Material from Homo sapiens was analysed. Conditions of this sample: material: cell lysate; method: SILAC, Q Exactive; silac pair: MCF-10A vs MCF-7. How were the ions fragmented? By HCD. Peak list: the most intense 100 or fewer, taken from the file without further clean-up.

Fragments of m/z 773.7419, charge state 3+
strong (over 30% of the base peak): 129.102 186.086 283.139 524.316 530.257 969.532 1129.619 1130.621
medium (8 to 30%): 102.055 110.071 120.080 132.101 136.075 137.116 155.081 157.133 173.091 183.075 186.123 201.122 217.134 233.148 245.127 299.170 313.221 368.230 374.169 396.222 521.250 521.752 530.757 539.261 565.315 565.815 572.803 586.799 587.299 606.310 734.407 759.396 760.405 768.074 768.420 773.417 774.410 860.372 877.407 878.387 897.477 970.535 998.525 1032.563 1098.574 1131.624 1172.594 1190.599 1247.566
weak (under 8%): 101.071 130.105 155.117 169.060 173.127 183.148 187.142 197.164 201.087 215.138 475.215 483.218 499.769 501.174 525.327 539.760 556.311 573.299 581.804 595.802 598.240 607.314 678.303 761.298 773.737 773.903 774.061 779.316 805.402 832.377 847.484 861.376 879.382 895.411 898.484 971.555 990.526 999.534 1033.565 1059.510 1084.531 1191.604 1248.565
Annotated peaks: 132.101 is y1 | 233.148 is y2 | 606.310 is y5 | 734.407 is y6 | 847.484 is y7 | 1032.563 is y9 | 1129.619 is y10 | 565.315 is y10++ | 201.087 is b2 | 779.316 is b7 | 878.387 is b8 | 539.261 is b10++ | 1190.599 is b11 | 595.802 is b11++ | 215.138 is y2-H2O | 556.311 is y10-H2O++ | 183.075 is b2-H2O | 483.218 is b5-H2O | 598.240 is b6-H2O | 761.298 is b7-H2O | 860.372 is b8-H2O | 1059.510 is b10-H2O | 530.257 is b10-H2O++ | 1172.594 is b11-H2O | 586.799 is b11-H2O++ | 897.477 is b17-NH3++ | 102.055 is a1 | 173.091 is a2 | 768.074 is precursor-NH3+++ | 773.737 is precursor+++ | 283.139 is int PGQ | 299.170 is int GQL | 313.221 is int KAL | 374.169 is int PFE | 396.222 is int LPGQ | 475.215 is int PFET | 524.316 is int PGQLK | 101.071 is imm(Q) | 120.080 is imm(F) | 136.075 is imm(Y) | 530.757 is b10-H2O++ isotope | 539.760 is b10++ isotope | 565.815 is y10++ isotope | 587.299 is b11-H2O++ isotope | 607.314 is y5 isotope | 861.376 is b8-H2O isotope | 879.382 is b8 isotope | 1033.565 is y9 isotope | 1130.621 is y10 isotope | 1131.624 is y10 2nd isotope | 1191.604 is b11 isotope
Candidate peptides:
1) EAGKDDYVKALPGQLKPFETL 99%
Error: -5.1 ppm; Bonds covered: 11 of 20; Taxon: Homo sapiens; Measured neutral mass: 2318.204 Da; Order taken from the database: E1-A2, G3-Y7, K9-A10, G13-Q14, P17-E19